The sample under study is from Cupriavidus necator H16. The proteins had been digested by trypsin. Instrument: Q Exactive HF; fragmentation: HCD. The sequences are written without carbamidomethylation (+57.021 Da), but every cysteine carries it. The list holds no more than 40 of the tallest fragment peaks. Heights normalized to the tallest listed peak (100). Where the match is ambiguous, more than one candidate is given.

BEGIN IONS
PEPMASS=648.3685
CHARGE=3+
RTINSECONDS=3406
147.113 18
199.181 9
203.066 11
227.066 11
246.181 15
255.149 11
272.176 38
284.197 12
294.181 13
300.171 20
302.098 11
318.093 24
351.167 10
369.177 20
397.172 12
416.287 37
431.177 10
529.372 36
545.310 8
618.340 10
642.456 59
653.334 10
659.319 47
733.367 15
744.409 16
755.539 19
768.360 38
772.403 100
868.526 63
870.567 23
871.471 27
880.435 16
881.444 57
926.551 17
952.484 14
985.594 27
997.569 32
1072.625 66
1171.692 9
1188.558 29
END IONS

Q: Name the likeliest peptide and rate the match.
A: {"KVMDAGGLVSDDIIIGLVK": "high, 99%"}

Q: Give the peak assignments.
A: 147.113 = y(1), 246.181 = y(2), 416.287 = y(4), 529.372 = y(5), 642.456 = y(6), 755.539 = y(7), 870.567 = y(8), 985.594 = y(9), 1072.625 = y(10), 1171.692 = y(11), 659.319 = b(7), 772.403 = b(8), 871.471 = b(9), 1188.558 = b(12), 744.409 = a(8), 203.066 = internal SD, 284.197 = internal IIG, 318.093 = internal SDD, 431.177 = internal SDDI

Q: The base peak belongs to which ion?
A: Peak at m/z 772.403, assigned b(8): the first 8 residues (KVMDAGGL), charge 1+.

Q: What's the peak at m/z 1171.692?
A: You are looking at y(11) at m/z 1171.692, which corresponds to the last 11 residues (VSDDIIIGLVK), charge 1+.

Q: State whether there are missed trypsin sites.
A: 1, namely after K1.